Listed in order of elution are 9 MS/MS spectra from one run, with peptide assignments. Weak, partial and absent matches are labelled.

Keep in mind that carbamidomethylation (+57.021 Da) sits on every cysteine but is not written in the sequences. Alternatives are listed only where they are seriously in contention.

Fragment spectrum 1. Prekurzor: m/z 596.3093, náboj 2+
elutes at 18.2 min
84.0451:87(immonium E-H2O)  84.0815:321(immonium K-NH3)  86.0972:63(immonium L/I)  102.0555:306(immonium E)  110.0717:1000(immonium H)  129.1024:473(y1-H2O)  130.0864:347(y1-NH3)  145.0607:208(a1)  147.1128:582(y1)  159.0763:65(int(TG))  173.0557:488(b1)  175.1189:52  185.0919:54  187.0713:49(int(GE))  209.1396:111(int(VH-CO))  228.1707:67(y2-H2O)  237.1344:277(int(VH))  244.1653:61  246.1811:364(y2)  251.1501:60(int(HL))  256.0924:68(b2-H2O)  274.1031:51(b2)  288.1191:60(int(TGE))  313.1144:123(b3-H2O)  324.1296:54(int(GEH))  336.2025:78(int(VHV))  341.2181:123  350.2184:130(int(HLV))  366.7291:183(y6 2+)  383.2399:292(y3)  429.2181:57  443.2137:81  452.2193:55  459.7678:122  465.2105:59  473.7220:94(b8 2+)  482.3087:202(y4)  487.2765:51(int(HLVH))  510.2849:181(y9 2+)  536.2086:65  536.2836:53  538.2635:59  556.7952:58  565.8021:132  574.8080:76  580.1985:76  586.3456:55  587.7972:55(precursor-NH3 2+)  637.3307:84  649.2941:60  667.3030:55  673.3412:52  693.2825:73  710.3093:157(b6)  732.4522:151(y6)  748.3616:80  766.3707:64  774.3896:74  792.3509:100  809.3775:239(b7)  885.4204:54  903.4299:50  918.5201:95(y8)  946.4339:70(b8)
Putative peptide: [+43.0058]-ETGEHLVHVK
Confidence: almost certain, 99%
PTMs: carbamylation on the N-terminus
Bond coverage: 7 of 9

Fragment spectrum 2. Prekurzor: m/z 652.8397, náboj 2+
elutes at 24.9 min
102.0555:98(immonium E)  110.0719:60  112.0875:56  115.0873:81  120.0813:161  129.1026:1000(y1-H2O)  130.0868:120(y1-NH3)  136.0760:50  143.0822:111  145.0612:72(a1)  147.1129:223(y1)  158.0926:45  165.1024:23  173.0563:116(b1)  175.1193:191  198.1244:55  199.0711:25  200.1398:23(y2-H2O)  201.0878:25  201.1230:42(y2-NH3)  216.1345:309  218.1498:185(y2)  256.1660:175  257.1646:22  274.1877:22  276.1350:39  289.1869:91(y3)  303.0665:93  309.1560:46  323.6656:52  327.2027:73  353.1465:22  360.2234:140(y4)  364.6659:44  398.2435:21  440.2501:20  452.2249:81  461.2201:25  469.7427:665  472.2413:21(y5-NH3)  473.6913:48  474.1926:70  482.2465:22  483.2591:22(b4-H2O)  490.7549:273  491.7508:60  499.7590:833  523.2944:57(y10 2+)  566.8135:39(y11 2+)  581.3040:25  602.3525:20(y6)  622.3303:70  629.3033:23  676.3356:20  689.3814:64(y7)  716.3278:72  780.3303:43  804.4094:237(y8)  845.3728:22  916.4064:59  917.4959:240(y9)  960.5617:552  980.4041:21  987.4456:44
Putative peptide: [+43.0058]-ESKLDSLEAAAK
Confidence: almost certain, 99%
PTMs: carbamylation on the N-terminus
Bond coverage: 10 of 11

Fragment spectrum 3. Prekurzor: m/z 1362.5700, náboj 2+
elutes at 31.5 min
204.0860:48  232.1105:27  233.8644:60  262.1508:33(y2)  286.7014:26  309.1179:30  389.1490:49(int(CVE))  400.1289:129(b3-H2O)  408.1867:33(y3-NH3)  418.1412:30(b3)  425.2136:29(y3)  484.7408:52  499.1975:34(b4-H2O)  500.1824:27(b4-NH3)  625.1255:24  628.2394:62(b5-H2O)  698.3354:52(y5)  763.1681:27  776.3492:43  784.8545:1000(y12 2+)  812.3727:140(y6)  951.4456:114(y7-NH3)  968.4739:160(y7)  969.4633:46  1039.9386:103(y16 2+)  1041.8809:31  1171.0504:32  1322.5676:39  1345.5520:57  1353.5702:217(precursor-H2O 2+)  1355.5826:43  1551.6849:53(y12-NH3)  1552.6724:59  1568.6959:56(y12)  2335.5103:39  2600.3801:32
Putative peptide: EQCVEMYTDGQWNDRNCLYSR
Confidence: highly likely, 90%
PTMs: only the fixed ones
Bond coverage: 8 of 20

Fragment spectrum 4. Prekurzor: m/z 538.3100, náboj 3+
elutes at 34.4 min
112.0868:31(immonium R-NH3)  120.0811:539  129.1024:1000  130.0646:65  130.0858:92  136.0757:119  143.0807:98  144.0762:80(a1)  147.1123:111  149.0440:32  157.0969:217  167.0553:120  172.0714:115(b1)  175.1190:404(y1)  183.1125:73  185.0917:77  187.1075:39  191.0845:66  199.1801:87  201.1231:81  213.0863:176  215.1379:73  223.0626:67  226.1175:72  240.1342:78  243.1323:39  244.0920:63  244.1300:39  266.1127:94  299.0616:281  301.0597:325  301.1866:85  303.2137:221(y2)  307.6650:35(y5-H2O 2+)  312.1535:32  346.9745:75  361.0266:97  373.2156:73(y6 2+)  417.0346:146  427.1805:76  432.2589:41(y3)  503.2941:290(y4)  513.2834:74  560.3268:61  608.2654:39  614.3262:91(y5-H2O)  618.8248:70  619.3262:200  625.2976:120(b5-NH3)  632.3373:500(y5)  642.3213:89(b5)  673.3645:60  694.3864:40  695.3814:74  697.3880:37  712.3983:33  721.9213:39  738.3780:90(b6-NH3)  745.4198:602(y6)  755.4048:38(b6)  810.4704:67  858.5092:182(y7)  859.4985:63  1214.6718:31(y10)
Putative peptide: [+43.0058]-QKVENLLLEAEKR
Confidence: highly likely, 90%
PTMs: carbamylation on the N-terminus
Bond coverage: 10 of 12

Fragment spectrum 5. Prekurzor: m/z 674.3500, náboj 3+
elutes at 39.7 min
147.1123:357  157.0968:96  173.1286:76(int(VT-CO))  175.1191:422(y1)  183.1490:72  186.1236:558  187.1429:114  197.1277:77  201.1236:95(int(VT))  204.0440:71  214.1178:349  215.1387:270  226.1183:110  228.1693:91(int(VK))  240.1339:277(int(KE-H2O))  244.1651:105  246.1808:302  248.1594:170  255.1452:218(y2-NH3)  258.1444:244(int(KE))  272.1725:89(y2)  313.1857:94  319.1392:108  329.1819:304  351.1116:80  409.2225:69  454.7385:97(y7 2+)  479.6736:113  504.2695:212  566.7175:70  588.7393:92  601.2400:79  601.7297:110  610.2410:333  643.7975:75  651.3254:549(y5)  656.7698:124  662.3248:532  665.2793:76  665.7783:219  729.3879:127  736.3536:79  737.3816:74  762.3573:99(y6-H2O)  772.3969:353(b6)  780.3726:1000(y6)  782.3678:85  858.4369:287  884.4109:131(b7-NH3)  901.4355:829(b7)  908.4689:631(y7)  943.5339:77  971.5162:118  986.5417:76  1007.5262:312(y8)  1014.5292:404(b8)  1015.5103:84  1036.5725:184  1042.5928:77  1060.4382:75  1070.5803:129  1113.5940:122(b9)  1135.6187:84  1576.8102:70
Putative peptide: [+43.0058]-RKEVTDEIVKEFMTPR
Confidence: highly likely, 90%
PTMs: carbamylation on the N-terminus
Bond coverage: 8 of 15

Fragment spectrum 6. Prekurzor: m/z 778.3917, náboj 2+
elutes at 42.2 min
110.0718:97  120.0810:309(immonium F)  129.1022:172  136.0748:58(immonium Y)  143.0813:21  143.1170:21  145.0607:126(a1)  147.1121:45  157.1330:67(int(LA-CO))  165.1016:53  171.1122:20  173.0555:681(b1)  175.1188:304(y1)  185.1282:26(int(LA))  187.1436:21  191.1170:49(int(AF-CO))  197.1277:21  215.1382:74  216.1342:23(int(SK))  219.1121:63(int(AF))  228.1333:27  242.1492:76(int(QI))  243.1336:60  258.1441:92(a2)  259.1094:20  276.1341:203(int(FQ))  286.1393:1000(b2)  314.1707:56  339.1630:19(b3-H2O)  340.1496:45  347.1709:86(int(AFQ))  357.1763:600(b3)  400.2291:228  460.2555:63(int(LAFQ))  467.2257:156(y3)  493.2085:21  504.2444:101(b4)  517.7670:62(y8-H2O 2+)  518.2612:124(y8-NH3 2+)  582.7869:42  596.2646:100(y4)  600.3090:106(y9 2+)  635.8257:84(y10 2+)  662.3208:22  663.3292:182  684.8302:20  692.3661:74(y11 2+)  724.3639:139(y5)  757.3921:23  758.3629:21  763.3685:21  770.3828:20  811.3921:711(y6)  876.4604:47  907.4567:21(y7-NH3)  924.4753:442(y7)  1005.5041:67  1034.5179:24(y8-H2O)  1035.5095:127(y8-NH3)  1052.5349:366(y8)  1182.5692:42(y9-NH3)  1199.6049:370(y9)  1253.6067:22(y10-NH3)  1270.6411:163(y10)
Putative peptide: [+43.0058]-ELAFQISKEYER
Confidence: almost certain, 99%
PTMs: carbamylation on the N-terminus
Bond coverage: 10 of 11

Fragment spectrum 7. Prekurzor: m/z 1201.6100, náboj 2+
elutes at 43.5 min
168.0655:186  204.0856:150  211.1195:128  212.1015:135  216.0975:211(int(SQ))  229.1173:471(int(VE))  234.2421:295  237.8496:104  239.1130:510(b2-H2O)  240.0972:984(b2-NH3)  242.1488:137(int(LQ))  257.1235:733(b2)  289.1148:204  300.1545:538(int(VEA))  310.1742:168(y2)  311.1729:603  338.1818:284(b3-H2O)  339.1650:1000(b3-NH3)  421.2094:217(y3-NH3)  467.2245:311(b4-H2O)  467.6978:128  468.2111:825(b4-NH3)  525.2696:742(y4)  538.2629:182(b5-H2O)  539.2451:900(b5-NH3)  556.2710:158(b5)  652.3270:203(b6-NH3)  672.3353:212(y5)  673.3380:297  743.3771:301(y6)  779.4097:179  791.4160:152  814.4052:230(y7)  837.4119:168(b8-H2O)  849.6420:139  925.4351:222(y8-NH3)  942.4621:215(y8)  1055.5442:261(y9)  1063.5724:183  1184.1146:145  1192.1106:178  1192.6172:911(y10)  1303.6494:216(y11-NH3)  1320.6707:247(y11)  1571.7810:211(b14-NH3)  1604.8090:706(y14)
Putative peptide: QQVEALQ[+0.9840]GQVQHLQAAFSQYK
Confidence: more likely than not, 80%
Next best: QQVEALQGQVQHLQAAFSQYK picked at isotope +1 - less likely, 15%
Deamidation and a 13C precursor both add about 1 Da.

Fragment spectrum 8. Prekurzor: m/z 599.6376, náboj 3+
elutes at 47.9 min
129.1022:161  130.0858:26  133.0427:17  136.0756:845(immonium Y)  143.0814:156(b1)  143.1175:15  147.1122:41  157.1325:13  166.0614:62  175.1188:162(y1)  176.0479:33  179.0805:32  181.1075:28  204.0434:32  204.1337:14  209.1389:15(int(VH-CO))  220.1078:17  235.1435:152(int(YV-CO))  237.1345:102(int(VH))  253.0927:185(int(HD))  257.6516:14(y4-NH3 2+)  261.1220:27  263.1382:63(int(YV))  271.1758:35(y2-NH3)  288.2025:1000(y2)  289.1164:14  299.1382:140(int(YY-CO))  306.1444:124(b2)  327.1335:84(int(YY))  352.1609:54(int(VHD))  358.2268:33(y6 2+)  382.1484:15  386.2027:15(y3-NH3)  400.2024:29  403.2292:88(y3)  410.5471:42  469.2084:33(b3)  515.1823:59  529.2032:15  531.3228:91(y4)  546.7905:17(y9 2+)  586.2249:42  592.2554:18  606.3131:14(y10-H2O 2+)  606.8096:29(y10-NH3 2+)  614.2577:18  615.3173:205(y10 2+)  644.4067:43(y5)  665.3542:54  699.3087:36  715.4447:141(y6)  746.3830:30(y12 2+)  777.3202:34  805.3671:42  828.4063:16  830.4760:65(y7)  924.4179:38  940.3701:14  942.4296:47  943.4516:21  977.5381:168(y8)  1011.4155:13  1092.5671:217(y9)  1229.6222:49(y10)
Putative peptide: [+43.0058]-VYYVHDFDALKDIR
Confidence: almost certain, 99%
PTMs: carbamylation on the N-terminus
Bond coverage: 13 of 13

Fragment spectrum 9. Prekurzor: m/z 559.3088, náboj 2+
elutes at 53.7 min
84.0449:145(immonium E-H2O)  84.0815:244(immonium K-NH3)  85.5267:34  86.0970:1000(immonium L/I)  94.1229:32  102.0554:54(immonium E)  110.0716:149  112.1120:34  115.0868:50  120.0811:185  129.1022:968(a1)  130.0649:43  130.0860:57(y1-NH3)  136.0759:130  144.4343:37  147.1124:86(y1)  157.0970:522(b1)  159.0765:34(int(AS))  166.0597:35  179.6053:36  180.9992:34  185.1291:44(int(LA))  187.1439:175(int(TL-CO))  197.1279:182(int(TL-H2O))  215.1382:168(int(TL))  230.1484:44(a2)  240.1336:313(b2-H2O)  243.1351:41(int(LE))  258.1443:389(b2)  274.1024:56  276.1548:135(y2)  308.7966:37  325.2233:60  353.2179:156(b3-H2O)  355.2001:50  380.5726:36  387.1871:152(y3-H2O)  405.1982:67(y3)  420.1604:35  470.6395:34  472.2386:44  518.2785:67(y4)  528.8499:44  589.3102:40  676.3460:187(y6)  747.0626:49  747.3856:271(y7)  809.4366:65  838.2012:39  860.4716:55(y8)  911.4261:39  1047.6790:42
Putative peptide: [+43.0058]-LTLASALEEK
Confidence: almost certain, 99%
PTMs: carbamylation on the N-terminus
Bond coverage: 8 of 9

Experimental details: Species of origin: Homo sapiens. Sample details: material: lung tissue; clinical group: adjacent non-tumor lung; method: label-free LC-MS/MS, Q Exactive, basic reversed-phase fractionation; fraction: bRPLC fraction 12. Peptides were produced with trypsin as the protease. The fragmentation method was HCD.